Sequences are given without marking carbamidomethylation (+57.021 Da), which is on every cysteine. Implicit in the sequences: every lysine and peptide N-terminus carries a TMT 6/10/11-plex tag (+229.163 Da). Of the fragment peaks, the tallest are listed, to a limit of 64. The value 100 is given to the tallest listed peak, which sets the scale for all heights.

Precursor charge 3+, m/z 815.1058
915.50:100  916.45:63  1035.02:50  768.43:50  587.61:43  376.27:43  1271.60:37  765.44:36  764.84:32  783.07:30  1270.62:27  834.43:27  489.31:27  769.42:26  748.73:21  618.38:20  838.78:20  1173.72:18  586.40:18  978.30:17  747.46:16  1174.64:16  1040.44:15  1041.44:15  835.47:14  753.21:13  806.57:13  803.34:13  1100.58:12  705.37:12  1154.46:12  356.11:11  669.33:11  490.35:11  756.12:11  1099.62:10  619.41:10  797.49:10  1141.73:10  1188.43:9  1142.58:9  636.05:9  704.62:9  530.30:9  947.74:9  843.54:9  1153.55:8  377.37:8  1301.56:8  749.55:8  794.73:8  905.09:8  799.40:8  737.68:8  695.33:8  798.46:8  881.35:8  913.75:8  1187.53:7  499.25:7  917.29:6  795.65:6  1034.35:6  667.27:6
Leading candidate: NEPVVFPEEPEISEELK (secure)
Modifications: only the fixed ones; Molecular formula: C105[13C]8H177N21[15N]2O36; Calculated mass: 2442.2936 Da; Precursor error: +0.8 ppm; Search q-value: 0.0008; Species: Homo sapiens; Neutral mass: 2442.296 Da
Annotation:
376.27 y1
489.31 y2
618.38 y3
747.46 y4
834.43 y5
1173.72 y8
587.61 y8(2+)
764.84 y11(2+)
669.33 b4
768.43 b5
915.50 b6
1141.73 b8
1270.62 b9
636.05 b9(2+)
748.73 b11(2+)
913.75 b14(2+)
978.30 b15(2+)
1034.35 b16(2+)
377.37 y1 isotope
490.35 y2 isotope
619.41 y3 isotope
769.42 b5 isotope
835.47 y5 isotope
916.45 b6 isotope
1174.64 y8 isotope

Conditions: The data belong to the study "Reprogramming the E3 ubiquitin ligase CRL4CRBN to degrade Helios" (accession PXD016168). The sample was obtained from Homo sapiens. Proteolysis: trypsin. Mass spectrometer Orbitrap Fusion Lumos, fragmentation CID. The fragment scans are low resolution (about ±0.5 m/z).